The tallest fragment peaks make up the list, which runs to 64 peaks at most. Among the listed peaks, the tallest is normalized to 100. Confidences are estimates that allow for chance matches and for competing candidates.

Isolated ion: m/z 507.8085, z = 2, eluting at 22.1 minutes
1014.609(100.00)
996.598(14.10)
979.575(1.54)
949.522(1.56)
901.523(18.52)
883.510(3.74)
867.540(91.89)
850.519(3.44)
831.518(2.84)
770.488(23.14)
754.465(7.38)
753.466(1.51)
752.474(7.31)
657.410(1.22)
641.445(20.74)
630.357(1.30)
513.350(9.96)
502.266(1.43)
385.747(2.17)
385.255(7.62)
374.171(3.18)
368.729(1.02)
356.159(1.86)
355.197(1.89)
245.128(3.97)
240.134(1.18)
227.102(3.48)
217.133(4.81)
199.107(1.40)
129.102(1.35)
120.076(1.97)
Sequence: FPEKKPRL 0.99
PTMs: none
Elemental formula: C48H79N13O11
Calculated mass: 1013.6022 Da
Intensity explained: 85%
Protein: Polycomb group protein ASXL1 (ASXL1, Q8IXJ9)
Location: 535-542
Protein's organism: Homo sapiens
Order not shown by the fragments: P6-R7
What each peak is: 199.107 -> PE-CO internal | 217.133 -> a2 | 227.102 -> PE internal | 245.128 -> b2 | 355.197 -> PEK internal | 356.159 -> b3-H2O | 374.171 -> b3 | 385.255 -> y3 | 385.747 -> y6^2+ | 502.266 -> b4 | 513.350 -> y4 | 630.357 -> b5 | 641.445 -> y5 | 752.474 -> y6-H2O | 753.466 -> y6-NH3 | 770.488 -> y6 | 850.519 -> y7-NH3 | 867.540 -> y7 | 883.510 -> b7 | 1014.609 -> precursor

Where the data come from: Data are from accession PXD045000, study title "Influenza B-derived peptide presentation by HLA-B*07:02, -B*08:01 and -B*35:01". Species sampled: Homo sapiens. Undigested sample; no protease applied. Instrument used: Q Exactive.